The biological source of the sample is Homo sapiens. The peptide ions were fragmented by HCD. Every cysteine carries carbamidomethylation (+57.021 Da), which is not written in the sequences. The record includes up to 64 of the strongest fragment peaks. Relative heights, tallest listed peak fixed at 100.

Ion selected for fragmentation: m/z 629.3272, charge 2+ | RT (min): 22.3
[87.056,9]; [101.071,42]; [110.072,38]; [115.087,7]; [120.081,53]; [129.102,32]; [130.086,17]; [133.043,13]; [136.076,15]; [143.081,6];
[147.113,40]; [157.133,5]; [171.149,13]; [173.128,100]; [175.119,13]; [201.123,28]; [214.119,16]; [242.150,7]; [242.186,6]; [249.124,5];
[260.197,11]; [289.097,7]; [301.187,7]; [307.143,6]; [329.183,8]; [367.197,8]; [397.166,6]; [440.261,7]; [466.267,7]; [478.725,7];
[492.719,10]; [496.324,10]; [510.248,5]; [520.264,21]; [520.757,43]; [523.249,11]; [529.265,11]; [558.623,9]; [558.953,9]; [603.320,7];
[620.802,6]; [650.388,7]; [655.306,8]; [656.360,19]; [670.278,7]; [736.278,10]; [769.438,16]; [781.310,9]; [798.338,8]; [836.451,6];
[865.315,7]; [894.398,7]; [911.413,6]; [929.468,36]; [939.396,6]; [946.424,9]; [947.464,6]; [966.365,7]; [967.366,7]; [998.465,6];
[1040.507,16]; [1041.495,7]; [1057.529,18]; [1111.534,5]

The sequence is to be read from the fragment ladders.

The uncharged mass of the precursor at m/z 629.3272 (2+) is 1256.640 Da.

y ladder from the C-terminus, baseline water + proton = 19.018:
y1 147.113: +128.095 = K
y2 260.197: +113.084 = L/I
y4 496.324: +236.127 = maybe H + V; order not shown
y5 656.360: +160.036 = C(+57.02)
y6 769.438: +113.078 = L/I
y7 929.468: +160.030 = C(+57.02)
y8 1057.529: +128.061 = Q
Delta mass, final y ion to intact peptide (MH+): 200.12 = maybe L/I + S, or T + V; order not shown

b ions, from the N-terminus, starting at a proton (1.007):
b2 201.123: +200.116 = maybe L/I + S, or T + V; order not shown
b3 329.183: +128.060 = Q
b(n) 1111.534: +782.351 = a gap of unknown composition
Difference between MH+ less water and the last b ion: 128.10 = K

Together the steps give [200.116]QCLC[236.127]LK, with each open stretch written as its mass. Mass does not tell L from I, so L stands for either.

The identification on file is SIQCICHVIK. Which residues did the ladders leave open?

200.116 Da is SI, whose residues add up to 200.116.
236.127 Da is HV, whose residues add up to 236.127.
Total: 1256.637 Da calculated, 1256.640 Da from the precursor.

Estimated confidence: very high
Assignments:
  101.071 Imm-Q
  110.072 Imm-H
  129.102 y1-H2O
  130.086 y1-NH3
  133.043 Imm-C(cam)
  147.113 y1
  173.128 a2
  201.123 b2
  242.150 int. IQ
  242.186 y2-H2O
  260.197 y2
  289.097 int. QC
  301.187 a3
  329.183 b3
  397.166 int. CHV
  496.324 y4
  510.248 int. ICHV
  520.757 y8-NH3^2
  529.265 y8^2
  656.360 y5
  769.438 y6
  929.468 y7
  1040.507 y8-NH3
  1057.529 y8
  1111.534 b9